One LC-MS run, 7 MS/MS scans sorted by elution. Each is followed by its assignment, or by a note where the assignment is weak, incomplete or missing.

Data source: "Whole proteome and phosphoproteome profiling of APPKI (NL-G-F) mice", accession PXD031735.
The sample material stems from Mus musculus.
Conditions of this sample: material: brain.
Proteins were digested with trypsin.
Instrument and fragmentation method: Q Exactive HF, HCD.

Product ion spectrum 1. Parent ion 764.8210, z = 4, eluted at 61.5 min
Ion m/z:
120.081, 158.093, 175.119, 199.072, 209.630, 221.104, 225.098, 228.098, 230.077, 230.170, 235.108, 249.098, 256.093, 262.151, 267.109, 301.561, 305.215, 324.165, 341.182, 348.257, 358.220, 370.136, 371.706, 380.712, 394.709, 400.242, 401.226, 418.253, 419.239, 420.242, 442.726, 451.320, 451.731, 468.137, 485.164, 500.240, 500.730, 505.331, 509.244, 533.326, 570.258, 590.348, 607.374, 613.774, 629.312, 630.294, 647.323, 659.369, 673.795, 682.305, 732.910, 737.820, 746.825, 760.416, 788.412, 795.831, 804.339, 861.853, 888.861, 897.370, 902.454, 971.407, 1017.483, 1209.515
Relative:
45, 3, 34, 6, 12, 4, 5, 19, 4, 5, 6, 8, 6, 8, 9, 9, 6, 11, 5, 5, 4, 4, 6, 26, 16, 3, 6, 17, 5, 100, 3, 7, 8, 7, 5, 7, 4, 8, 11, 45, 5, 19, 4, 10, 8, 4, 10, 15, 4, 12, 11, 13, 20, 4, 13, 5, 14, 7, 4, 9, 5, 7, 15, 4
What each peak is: {"120.081": "immonium F", "158.093": "y1-17", "175.119": "y1", "209.630": "y3(2+)", "225.098": "HS internal", "230.077": "ND internal", "249.098": "EH-18 internal", "267.109": "EH internal", "305.215": "tag ion", "324.165": "y5(2+)", "400.242": "y3-18", "401.226": "y3-17", "418.253": "y3", "420.242": "b1", "505.331": "a2", "533.326": "b2", "570.258": "y9(2+)", "590.348": "b3", "613.774": "y10(2+)", "629.312": "y5-18", "630.294": "y5-17", "647.323": "y5", "659.369": "b4-98", "673.795": "y11-17(2+)", "682.305": "y11(2+)", "737.820": "y12-18(2+)", "746.825": "y12(2+)", "788.412": "b5-98", "795.831": "y13-17(2+)", "804.339": "y13(2+)", "861.853": "y14(2+)", "888.861": "y15-17(2+)", "897.370": "y15(2+)", "902.454": "b6-98", "1017.483": "b7-98", "1209.515": "y10-17"}
Matches:
#1 [+304.2071]-DIGS[+79.9663]ENDFADDEHSTFEDNDSRR via the M+1 peak, probability 99%
Molecular formula: C115[13C]7H181N34[15N]2O54P | Theoretical neutral mass: 3054.2437 Da

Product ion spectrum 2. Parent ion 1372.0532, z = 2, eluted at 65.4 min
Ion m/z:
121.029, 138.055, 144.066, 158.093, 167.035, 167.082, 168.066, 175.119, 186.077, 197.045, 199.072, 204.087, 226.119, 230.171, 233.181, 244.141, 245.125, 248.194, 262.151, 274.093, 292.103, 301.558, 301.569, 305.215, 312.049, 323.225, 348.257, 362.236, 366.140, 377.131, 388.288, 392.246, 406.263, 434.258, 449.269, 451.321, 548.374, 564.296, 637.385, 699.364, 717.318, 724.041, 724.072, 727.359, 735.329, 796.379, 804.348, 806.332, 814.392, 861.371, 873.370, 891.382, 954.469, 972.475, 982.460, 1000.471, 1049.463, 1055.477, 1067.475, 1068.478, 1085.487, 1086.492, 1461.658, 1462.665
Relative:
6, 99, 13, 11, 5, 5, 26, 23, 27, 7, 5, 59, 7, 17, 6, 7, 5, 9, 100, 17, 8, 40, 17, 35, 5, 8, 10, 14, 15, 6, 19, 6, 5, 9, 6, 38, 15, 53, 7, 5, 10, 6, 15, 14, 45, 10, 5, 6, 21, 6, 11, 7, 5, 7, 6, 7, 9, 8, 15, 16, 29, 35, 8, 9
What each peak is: {"158.093": "y1-17", "175.119": "y1", "244.141": "y2-18", "245.125": "y2-17", "262.151": "y2", "305.215": "tag ion", "362.236": "b1", "377.131": "SSSN[+0.9840] internal", "449.269": "b2", "564.296": "b3", "699.364": "a4", "717.318": "y7-18", "727.359": "b4", "735.329": "y7", "796.379": "b5-18", "804.348": "y8-18", "814.392": "b5", "891.382": "y9-18", "972.475": "a6", "982.460": "b6-18", "1000.471": "b6", "1085.487": "y11-18", "1086.492": "y11-18+i"}
Matches:
#1 [+304.2071]-GSDYSWS[+79.9663]Y[+79.9663]QTPPSSPSSSN[+0.9840]SR via the M+1 peak, probability 90%
Molecular formula: C104[13C]7H163N27[15N]2O48P2 | Theoretical neutral mass: 2741.0856 Da

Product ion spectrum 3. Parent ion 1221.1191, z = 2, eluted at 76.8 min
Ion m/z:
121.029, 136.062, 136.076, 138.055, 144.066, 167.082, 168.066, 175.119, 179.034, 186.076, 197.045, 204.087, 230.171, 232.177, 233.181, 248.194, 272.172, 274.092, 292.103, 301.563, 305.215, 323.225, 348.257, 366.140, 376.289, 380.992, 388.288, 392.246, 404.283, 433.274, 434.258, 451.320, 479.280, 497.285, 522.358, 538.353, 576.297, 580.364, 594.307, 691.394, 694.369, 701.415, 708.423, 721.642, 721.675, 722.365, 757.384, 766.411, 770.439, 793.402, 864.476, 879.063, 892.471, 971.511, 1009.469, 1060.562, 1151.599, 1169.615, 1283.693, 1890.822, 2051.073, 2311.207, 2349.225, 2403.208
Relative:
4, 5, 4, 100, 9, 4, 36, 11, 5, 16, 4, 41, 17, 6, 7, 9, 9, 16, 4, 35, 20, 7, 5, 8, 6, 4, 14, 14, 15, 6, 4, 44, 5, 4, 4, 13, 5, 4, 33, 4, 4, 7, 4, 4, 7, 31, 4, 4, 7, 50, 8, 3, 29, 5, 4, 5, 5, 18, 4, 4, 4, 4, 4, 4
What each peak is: {"136.076": "immonium Y", "305.215": "tag ion", "392.246": "b1", "451.320": "y1", "479.280": "b2", "538.353": "y2", "576.297": "b3-18", "594.307": "b3", "694.369": "a4", "701.415": "y3", "722.365": "b4", "770.439": "y4-98", "793.402": "b5", "864.476": "a6", "892.471": "b6", "971.511": "b7-18", "1060.562": "b8", "1169.615": "y8-98"}
Matches:
#1 [+304.2071]-SSDQAVPAIPTSNS[+79.9663]YSK[+304.2071] via the M+1 peak, probability 85%
#2 [+304.2071]-SSDQAVPAIPTS[+79.9663]NSYSK[+304.2071] via the M+1 peak, probability 10%
Too few site-determining ions to place the modification firmly.
Molecular formula: C90[13C]14H169N22[15N]4O38P | Theoretical neutral mass: 2439.2180 Da

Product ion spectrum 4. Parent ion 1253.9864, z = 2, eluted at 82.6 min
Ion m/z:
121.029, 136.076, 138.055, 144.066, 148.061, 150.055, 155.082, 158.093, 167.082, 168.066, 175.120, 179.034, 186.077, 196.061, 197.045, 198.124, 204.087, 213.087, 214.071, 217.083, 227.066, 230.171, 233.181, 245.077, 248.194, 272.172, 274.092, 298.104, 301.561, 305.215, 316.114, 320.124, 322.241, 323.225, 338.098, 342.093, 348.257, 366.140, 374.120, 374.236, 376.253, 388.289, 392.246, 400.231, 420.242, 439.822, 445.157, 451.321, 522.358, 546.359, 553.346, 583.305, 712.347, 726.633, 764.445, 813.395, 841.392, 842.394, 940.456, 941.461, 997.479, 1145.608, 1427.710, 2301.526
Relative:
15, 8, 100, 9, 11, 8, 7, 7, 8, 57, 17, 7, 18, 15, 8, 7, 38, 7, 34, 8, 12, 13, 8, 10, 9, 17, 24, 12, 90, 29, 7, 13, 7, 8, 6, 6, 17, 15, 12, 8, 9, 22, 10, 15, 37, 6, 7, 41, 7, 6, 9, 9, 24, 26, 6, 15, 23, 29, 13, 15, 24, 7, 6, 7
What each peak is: {"136.076": "immonium Y", "148.061": "y1", "305.215": "tag ion", "316.114": "y3-18", "392.246": "a1", "420.242": "b1", "445.157": "y4-18", "583.305": "b2", "712.347": "b3", "813.395": "a4", "841.392": "b4", "842.394": "b4+i", "940.456": "b5", "941.461": "b5+i", "997.479": "b6"}
Matches:
#1 [+304.2071]-DYEEVGIDS[+79.9663]YEDEDEGEE via the M+1 peak, probability 80%
#2 [+304.2071]-DYEEVGIDSY[+79.9663]EDEDEGEE via the M+1 peak, probability 5%
Too few site-determining ions to place the modification firmly.

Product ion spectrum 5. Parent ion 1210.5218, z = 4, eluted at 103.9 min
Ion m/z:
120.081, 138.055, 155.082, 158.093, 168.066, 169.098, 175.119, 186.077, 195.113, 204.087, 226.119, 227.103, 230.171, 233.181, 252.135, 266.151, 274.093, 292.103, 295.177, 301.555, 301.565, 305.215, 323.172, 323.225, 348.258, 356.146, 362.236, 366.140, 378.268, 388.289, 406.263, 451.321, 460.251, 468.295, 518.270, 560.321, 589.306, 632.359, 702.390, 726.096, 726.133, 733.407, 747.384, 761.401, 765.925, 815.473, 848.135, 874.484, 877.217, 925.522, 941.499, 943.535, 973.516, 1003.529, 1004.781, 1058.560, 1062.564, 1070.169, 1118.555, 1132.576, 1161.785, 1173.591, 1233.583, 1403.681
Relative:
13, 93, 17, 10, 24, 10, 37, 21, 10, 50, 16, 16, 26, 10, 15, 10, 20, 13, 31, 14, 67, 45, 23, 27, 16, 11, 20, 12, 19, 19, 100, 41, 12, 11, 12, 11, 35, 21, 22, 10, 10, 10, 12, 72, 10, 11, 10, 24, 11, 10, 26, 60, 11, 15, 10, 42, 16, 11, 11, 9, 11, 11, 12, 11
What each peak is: {"120.081": "immonium F", "158.093": "y1-17", "175.119": "y1", "305.215": "tag ion", "356.146": "PEE internal", "378.268": "a1", "406.263": "b1", "518.270": "y5", "589.306": "y6", "632.359": "b3", "702.390": "y7", "733.407": "a4", "761.401": "b4", "815.473": "y8", "874.484": "b5", "925.522": "y9-18", "943.535": "y9", "1003.529": "b6", "1058.560": "y10", "1118.555": "b7", "1173.591": "y11", "1233.583": "b8", "1403.681": "y13"}
Matches:
#1 [+304.2071]-TPEELEDDS[+79.9663]DFEQEDYDVRSRTS[+79.9663]VQTEDDQLIAGQSAR via the M+1 peak, probability 15%
#2 [+304.2071]-TPEELEDDS[+79.9663]DFEQEDYDVRS[+79.9663]RTSVQTEDDQLIAGQSAR via the M+1 peak, probability 15%
#3 [+304.2071]-TPEELEDDS[+79.9663]DFEQEDYDVRSRT[+79.9663]SVQTEDDQLIAGQSAR via the M+1 peak, probability 10%
#4 [+304.2071]-TPEELEDDS[+79.9663]DFEQEDY[+79.9663]DVRSRTSVQTEDDQLIAGQSAR via the M+1 peak, probability 10%
Too few site-determining ions to place the modification firmly.

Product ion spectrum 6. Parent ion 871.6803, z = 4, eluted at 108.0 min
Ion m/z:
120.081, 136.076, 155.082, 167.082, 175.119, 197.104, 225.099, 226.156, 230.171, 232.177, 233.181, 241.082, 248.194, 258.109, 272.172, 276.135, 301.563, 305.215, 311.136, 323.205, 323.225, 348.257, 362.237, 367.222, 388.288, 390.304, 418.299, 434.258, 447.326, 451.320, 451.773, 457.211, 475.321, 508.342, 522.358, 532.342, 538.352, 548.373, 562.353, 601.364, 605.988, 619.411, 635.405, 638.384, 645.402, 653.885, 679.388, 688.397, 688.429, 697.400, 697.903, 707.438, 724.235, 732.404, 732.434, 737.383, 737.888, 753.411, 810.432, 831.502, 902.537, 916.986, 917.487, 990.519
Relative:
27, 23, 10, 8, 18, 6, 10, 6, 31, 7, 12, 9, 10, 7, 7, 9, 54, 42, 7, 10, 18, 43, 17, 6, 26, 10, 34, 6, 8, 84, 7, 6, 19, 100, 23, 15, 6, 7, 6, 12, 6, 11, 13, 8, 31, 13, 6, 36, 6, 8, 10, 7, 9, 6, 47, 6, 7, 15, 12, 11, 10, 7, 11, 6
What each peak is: {"120.081": "immonium F", "155.082": "PG internal", "197.104": "SH-28 internal", "225.099": "SH internal", "258.109": "QE internal", "276.135": "FQ internal", "305.215": "tag ion", "323.205": "y3(2+)", "390.304": "a1", "418.299": "b1", "451.320": "y1", "451.773": "y6(2+)", "508.342": "y2", "532.342": "b2", "562.353": "K[+304.2071]E internal", "601.364": "b3-98", "645.402": "y3", "653.885": "b7-98(2+)", "688.397": "b4-98", "732.434": "y4", "737.383": "b8-98(2+)", "737.888": "b8-98(2+)+i", "831.502": "y5", "902.537": "y6"}
Matches:
#1 [+304.2071]-INS[+79.9663]SGK[+304.2071]ES[+79.9663]PGSSEFFQEAVSHGK[+304.2071] via the M+2 peak, probability 50%
#2 [+304.2071]-INS[+79.9663]SGK[+304.2071]ESPGS[+79.9663]SEFFQEAVSHGK[+304.2071] via the M+2 peak, probability 15%
#3 [+304.2071]-INS[+79.9663]SGK[+304.2071]ESPGSS[+79.9663]EFFQEAVSHGK[+304.2071] via the M+2 peak, probability 15%
#4 [+304.2071]-INSS[+79.9663]GK[+304.2071]ES[+79.9663]PGSSEFFQEAVSHGK[+304.2071] via the M+2 peak, probability 10%
Too few site-determining ions to place the modification firmly.

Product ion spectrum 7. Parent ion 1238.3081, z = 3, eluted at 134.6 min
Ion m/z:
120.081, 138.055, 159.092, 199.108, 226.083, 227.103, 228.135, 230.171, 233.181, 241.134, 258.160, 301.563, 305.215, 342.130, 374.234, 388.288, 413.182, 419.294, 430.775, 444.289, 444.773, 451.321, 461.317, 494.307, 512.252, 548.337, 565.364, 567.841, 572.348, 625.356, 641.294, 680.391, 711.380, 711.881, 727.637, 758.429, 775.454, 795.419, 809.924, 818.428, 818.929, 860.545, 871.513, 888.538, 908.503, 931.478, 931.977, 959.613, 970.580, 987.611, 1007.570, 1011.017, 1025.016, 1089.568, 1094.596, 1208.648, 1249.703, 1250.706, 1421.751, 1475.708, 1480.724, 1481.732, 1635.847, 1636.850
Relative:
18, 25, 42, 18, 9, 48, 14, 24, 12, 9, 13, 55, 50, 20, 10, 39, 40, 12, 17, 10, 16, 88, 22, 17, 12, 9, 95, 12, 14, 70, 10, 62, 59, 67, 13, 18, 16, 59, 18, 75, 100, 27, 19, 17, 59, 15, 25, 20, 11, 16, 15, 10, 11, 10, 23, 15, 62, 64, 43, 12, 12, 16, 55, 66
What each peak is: {"120.081": "immonium F", "159.092": "immonium W", "199.108": "PE-28 internal", "227.103": "PE internal", "228.135": "NL internal", "305.215": "tag ion", "342.130": "DPE internal", "413.182": "PEW internal", "444.773": "b4(2+)", "451.321": "y1", "461.317": "b1", "494.307": "b5(2+)", "512.252": "PEWV internal", "548.337": "y2-17", "565.364": "y2", "567.841": "b6(2+)", "572.348": "b2-17", "625.356": "b7(2+)", "641.294": "PEWVE internal", "680.391": "y3", "711.380": "b9(2+)", "711.881": "b9(2+)+i", "758.429": "b3-17", "775.454": "b3", "795.419": "y4", "818.428": "b11(2+)", "818.929": "b11(2+)+i", "860.545": "a4", "871.513": "b4-17", "888.538": "b4", "908.503": "y5", "931.478": "b13(2+)", "931.977": "b13(2+)+i", "959.613": "a5", "970.580": "b5-17", "987.611": "b5", "1007.570": "y6", "1094.596": "y7", "1208.648": "y8", "1249.703": "b7", "1250.706": "b7+i", "1421.751": "b9", "1635.847": "b11", "1636.850": "b11+i"}
Matches:
#1 [+304.2071]-RQWIVFDGDVDPEWVENLNSVLDDNK[+304.2071] via the M+2 peak, probability 98%
Molecular formula: C154[13C]14H254N38[15N]4O52 | Theoretical neutral mass: 3709.8873 Da